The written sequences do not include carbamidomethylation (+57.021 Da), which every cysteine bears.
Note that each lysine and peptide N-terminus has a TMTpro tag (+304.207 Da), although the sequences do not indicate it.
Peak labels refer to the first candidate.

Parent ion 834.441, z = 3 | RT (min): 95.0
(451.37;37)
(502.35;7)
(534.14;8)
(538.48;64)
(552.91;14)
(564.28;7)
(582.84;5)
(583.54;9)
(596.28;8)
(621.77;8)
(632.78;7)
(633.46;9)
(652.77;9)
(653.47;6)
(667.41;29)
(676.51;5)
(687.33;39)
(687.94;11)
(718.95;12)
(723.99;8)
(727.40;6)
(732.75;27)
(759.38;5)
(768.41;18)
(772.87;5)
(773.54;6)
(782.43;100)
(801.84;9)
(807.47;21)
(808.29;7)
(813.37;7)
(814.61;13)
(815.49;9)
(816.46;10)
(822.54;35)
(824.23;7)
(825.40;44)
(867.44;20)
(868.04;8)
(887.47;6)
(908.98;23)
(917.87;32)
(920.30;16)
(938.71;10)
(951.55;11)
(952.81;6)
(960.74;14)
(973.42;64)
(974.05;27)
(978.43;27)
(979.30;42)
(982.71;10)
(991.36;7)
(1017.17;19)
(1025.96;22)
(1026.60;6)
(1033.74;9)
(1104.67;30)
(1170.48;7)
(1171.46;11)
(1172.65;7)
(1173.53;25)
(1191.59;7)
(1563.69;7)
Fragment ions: y1 (451.37), y2 (538.48), y3 (667.41), y4 (768.41), y5 (825.40), y6 (938.71), b8 (1104.67), b8++ (552.91), b9 (1191.59), b9++ (596.28), b10++ (676.51), b11++ (732.75), b12 (1563.69), b12++ (782.43), b14++ (867.44), b15++ (917.87), b16++ (982.71), b17++ (1025.96), y5-H2O (807.47), b9-H2O (1173.53), b11-H2O++ (723.99), b12-H2O++ (773.54), b15-H2O++ (908.98), b16-H2O++ (973.42), b17-H2O++ (1017.17), b7 or y17-NH3++ (1033.74), y5-H2O iso1 (808.29)
Leading candidate: NLADEDAASCLVLGTESK
Match probability: 0.99
Close rivals: none
PTMs: only the fixed ones | Backbone bonds with an ion: 10 of 17 | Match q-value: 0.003 | From protein: BBSome complex member BBS1 (Bbs1, Q3V3N7) | Neutral mass: 2500.301 Da | Order not fixed by the main ion series: N1-A8

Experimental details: Taxon: Mus musculus. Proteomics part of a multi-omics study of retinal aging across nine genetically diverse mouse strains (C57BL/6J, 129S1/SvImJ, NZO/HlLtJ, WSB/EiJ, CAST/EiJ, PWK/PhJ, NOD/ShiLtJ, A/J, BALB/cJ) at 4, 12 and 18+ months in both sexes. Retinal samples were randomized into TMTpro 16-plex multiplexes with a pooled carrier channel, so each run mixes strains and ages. Sample details: material: retina; mixed conditions: nine mouse strains at 4, 12 and 18 months, both sexes, plus pooled carrier channel. The enzyme used for digestion was trypsin. The instrument was Orbitrap Eclipse, and the fragmentation method was CID. Fragment tolerance: 0.5 m/z.